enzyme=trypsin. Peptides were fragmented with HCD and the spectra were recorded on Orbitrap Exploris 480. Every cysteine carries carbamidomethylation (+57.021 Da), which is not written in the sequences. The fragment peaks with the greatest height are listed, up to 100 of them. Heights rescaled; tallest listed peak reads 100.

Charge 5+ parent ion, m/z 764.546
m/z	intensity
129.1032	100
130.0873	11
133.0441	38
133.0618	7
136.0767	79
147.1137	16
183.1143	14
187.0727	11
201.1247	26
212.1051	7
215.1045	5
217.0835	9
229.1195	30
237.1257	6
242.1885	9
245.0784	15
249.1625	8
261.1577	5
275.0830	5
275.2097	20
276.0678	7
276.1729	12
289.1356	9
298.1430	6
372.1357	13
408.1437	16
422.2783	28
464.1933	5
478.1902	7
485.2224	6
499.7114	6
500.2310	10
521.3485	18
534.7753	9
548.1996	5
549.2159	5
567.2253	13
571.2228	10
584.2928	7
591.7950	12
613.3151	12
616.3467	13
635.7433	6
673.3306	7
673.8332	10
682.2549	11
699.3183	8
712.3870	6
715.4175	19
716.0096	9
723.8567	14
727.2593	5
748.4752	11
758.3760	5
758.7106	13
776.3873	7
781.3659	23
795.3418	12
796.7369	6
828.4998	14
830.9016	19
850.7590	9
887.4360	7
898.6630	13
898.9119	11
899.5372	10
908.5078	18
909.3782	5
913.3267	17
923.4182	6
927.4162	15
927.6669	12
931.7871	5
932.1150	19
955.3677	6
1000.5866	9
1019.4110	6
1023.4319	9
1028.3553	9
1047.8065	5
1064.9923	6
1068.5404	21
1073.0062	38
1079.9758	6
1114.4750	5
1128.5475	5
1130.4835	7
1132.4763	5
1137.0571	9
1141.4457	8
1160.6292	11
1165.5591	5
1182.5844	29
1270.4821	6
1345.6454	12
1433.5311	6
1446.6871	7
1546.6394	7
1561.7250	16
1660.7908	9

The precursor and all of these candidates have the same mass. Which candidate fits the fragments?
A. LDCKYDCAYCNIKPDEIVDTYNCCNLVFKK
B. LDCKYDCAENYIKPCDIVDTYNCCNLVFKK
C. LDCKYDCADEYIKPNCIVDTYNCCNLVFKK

C: LDCKYDCADEYIKPNCIVDTYNCCNLVFKK. b and y ions with a match: 26 for A, 28 for B and 35 for C.

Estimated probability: 99%
Ion assignments:
m/z 129.1032: y1-H2O+
m/z 130.0873: y1-NH3+
m/z 133.0441: immonium C(cam)
m/z 136.0767: immonium Y
m/z 147.1137: y1+
m/z 187.0727: AD internal
m/z 201.1247: a2+
m/z 212.1051: PN internal
m/z 215.1045: VD internal
m/z 217.0835: DT internal
m/z 229.1195: b2+
m/z 242.1885: IK internal
m/z 245.0784: DE internal
m/z 275.0830: NC internal
m/z 275.2097: y2+
m/z 276.0678: DC internal
m/z 276.1729: FK internal
m/z 289.1356: CK internal
m/z 372.1357: PNC internal
m/z 408.1437: DEY internal
m/z 422.2783: y3+
m/z 478.1902: b7++
m/z 485.2224: PNCI internal
m/z 500.2310: KPNC internal
m/z 521.3485: y4+
m/z 534.7753: y8++
m/z 548.1996: CCNL internal
m/z 567.2253: DCKY internal
m/z 571.2228: b9++
m/z 584.2928: PNCIV internal
m/z 591.7950: y9++
m/z 635.7433: b10++
m/z 673.3306: y10++
m/z 673.8332: y10++ M+1
m/z 699.3183: PNCIVD internal
m/z 723.8567: y11++
m/z 748.4752: y6+
m/z 758.3760: y18+++
m/z 758.7106: y18+++ M+1
m/z 781.3659: y12++
m/z 795.3418: b6+
m/z 830.9016: y13++
m/z 887.4360: y14++
m/z 908.5078: y7+
m/z 931.7871: y22+++
m/z 955.3677: b7+
m/z 1023.4319: b16++
m/z 1068.5404: y8+
m/z 1073.0062: y17++
m/z 1079.9758: b17++
m/z 1128.5475: y18-NH3++
m/z 1137.0571: y18++
m/z 1141.4457: b9+
m/z 1165.5591: y9-NH3+
m/z 1182.5844: y9+
m/z 1270.4821: b10+
m/z 1345.6454: y10+
m/z 1433.5311: b11+
m/z 1446.6871: y11+
m/z 1546.6394: b12+
m/z 1561.7250: y12+
m/z 1660.7908: y13+